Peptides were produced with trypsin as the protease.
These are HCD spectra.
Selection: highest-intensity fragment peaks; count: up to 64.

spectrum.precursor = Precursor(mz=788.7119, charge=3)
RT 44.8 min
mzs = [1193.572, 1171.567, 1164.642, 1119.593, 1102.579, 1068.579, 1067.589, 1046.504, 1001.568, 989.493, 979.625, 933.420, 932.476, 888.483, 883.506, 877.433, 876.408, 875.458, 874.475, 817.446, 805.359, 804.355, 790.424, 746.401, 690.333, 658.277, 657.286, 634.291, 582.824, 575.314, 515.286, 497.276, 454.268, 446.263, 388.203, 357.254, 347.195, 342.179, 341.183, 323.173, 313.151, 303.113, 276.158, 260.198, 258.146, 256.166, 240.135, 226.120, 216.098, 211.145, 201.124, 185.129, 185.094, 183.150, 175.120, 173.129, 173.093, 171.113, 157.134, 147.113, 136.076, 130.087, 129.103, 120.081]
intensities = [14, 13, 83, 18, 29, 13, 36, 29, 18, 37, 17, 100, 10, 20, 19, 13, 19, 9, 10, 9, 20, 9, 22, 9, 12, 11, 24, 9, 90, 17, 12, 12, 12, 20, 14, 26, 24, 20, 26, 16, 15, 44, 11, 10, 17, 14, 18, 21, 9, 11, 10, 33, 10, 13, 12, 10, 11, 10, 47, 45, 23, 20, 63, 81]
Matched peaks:
147.11	y(1)
276.16	y(2)
347.20	y(3)
446.26	y(4)
690.33	y(6)
805.36	y(7)
876.41	y(8)
933.42	y(9)
1046.50	y(10)
1193.57	y(11)
185.13	b(2)
256.17	b(3)
515.29	b(6)
1171.57	b(12)
129.10	y(1)-H2O
130.09	y(1)-NH3
258.15	y(2)-H2O
804.36	y(15)-NH3(2+)
497.28	b(6)-H2O
157.13	a(2)
313.15	int(PQS)
657.29	int(PQSSQE)
120.08	immonium F
Peptide: AIATSAPQSSQEFLGADDEVAEK
How sure: 0.99
Other candidates: none close
Mods: none; Elemental formula: C100H158N26O40; Matched intensity: 44%; Cleavages seen: 13 of 22; Observed mass: 2363.114 Da; Order not shown by the fragments: A1-I2, T4-A6, P7-E12, D18-E19